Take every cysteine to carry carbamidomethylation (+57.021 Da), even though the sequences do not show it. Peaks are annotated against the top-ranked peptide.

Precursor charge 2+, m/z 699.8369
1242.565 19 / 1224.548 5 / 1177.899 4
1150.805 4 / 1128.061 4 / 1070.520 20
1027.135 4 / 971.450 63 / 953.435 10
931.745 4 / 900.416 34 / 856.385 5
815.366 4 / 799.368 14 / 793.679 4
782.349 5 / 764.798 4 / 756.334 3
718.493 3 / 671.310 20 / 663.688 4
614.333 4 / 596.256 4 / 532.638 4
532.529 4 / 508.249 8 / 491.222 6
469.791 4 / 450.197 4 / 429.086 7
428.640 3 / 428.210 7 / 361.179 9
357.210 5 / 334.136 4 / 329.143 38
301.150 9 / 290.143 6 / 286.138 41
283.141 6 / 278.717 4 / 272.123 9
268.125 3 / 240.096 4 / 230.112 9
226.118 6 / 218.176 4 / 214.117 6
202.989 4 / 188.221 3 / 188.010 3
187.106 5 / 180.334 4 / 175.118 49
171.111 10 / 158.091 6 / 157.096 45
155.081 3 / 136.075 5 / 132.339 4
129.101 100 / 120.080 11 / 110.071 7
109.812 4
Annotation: {"imm. F": 120.080, "a1": 129.101, "imm. Y": 136.075, "b1": 157.096, "y1-NH3": 158.091, "VA internal": 171.111, "y1": 175.118, "b2": 214.117, "TQ internal": 230.112, "GDV internal": 272.123, "DVA internal": 286.138, "y2": 290.143, "a3": 301.150, "b3": 329.143, "FAD internal": 334.136, "y3": 361.179, "b4": 428.210, "y4-NH3": 491.222, "y4": 508.249, "y5": 671.310, "y6-NH3": 782.349, "y6": 799.368, "y7": 900.416, "y8-H2O": 953.435, "y8": 971.450, "y9": 1070.520, "b11": 1224.548, "y11": 1242.565}
Peptide call: (carb)-IGDVATQYFADR
Probability correct: 0.99
Modified residues: carbamylation on the N-terminus; Monoisotopic mass: 1397.6575 Da; Error: +1.2 ppm; Protein match: T-complex protein 1 subunit eta (CCT7, Q99832); Position in protein: 295-306; Protein's organism: Homo sapiens; Measured neutral mass: 1397.659 Da

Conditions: Sample source (organism): Homo sapiens. Sample conditions: clinical group: histologically normal; time: adult; material: CD4+ T cells; extract: basic reversed-phase peptide fractionation; method: basic reversed-phase fractionation, LTQ Orbitrap Velos; fraction: 10. The spectra were recorded with HCD fragmentation.